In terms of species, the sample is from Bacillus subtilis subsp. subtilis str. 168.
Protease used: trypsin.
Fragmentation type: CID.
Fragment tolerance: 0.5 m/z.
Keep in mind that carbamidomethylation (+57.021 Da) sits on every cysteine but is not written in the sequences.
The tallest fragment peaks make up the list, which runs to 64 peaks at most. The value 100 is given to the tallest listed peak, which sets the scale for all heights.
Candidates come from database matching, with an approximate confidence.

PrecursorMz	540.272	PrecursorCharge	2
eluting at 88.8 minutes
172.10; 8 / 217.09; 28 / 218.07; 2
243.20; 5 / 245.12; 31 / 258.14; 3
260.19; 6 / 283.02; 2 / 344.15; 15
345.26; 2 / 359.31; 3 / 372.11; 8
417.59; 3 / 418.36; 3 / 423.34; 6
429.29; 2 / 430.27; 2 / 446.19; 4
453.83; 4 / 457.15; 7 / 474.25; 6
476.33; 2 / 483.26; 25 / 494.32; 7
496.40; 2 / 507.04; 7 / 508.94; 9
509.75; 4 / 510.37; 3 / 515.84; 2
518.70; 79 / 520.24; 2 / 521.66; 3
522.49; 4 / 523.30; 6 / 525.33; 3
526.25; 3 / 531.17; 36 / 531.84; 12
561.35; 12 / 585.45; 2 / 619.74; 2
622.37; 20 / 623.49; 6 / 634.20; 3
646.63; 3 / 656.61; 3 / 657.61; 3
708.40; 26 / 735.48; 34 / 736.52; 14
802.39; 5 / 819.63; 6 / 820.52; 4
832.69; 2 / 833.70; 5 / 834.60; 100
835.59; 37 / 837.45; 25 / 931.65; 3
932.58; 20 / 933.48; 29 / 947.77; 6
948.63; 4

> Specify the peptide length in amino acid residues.
Peptide length = 9 residues.

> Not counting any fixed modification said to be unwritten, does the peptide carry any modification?
Yes. Modification entry: carbamylation on the N-terminus.

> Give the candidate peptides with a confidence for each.
(carb)-AQEFDSVIK (prob. 90%)

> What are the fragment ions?
531.17 -> prec-H2O^2, 933.48 -> b8, 708.40 -> y6, 837.45 -> y7, 483.26 -> y8^2, 344.15 -> a3, 561.35 -> y5, 372.11 -> b3, 260.19 -> y2, 802.39 -> b7-H2O, 634.20 -> b5, 359.31 -> y3, 429.29 -> y4-NH3

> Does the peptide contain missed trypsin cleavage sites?
Missed sites: 0.

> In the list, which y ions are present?
y2, y3, y5, y6, y7 and y8.

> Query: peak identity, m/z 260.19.
Peak at m/z 260.19, assigned y2: the last 2 residues (IK), charge 1+.

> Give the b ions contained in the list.
b3, b5 and b8.